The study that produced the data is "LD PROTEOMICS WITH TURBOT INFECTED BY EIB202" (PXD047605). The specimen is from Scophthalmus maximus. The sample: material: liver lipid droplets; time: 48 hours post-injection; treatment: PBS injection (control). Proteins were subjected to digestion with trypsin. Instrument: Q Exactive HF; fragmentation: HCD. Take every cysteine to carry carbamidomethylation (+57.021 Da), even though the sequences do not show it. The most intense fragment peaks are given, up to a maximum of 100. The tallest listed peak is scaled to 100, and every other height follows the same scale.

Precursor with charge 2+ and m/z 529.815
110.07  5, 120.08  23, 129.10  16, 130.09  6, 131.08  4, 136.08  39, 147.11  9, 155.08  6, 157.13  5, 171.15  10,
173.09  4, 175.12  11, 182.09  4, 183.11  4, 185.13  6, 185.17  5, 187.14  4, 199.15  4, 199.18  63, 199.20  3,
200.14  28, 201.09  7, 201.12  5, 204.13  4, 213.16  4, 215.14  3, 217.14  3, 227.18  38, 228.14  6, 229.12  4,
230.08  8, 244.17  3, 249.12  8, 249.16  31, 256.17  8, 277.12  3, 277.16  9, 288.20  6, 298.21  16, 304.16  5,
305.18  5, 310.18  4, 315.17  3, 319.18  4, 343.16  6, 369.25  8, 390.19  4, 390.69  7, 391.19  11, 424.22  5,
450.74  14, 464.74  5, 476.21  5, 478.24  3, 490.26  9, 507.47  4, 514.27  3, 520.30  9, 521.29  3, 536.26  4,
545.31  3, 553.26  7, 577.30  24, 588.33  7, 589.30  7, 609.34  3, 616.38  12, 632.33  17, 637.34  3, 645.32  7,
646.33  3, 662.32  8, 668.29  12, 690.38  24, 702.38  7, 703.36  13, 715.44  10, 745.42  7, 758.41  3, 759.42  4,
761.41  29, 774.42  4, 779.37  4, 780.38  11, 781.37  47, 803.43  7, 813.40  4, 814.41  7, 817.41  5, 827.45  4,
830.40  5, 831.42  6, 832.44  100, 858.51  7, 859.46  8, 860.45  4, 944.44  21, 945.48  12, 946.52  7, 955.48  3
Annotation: 147.11 (y1+ +K); 305.18 (y3+ +AS); 490.26 (y5+ +GQ); 577.30 (y6+ +S); 690.38 (y7+ +L); 761.41 (y8+ +A); 832.44 (y9+ +A); 227.18 (b2+ +IL); 298.21 (b3+ +A); 369.25 (b4+ +A); 129.10 (y1-H2O+); 130.09 (y1-NH3+); 199.18 (a2+); 256.17 (internal-LAA)
Peptide: ILAALSGQASK
Chance of being right: 99%
Lower-ranked matches: none
Modifications: none; Matched intensity: 35%; Precursor neutral mass: 1057.615 Da; Order not fixed by the main ion series: G7-Q8, A9-S10